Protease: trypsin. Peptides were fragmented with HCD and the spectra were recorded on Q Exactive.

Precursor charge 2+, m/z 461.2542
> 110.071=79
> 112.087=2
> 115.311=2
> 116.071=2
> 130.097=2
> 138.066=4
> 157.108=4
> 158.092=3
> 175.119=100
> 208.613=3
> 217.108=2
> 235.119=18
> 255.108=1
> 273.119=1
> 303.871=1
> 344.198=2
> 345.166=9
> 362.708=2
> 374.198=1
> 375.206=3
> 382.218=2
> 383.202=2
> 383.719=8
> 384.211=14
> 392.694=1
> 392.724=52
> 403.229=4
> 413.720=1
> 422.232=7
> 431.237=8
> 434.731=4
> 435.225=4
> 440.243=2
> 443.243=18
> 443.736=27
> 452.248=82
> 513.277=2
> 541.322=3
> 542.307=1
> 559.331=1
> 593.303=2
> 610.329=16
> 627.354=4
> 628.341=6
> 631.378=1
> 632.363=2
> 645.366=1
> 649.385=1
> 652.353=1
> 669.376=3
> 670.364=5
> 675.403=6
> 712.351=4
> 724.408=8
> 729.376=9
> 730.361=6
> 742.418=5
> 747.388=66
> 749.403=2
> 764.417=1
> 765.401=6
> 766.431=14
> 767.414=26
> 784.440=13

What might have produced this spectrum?
1. HPQRLDR (prob. 99%)

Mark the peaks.
Imm-H 110.071; Imm-R-NH3 112.087; y1-H2O 157.108; y1-NH3 158.092; y1 175.119; b2-H2O 217.108; b2 235.119; y2-NH3 273.119; y5 2+ 344.198; b3-H2O 345.166; b6 2+ 374.198; int PQR 382.218; y6-H2O 2+ 383.719; y6-NH3 2+ 384.211; y6 2+ 392.724; y3 403.229; prec-H2O 2+ 452.248; int QRLD 513.277; y4-H2O 541.322; y4-NH3 542.307; y4 559.331; int PQRLD 610.329; b5 632.363; y5-H2O 669.376; y5-NH3 670.364; b6-H2O 729.376; b6-NH3 730.361; b6 747.388; y6-H2O 766.431; y6-NH3 767.414; y6 784.440

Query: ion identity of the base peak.
The peak at m/z 175.119 comes from y1, that is, the last residue (R), charge 1+.

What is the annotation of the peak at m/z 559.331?
You are looking at y4 at m/z 559.331, which corresponds to the last 4 residues (RLDR), charge 1+.

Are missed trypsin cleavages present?
1 found, after R4.

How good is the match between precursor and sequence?
Referenced to the computed m/z of 461.2543, the error is -0.2 ppm.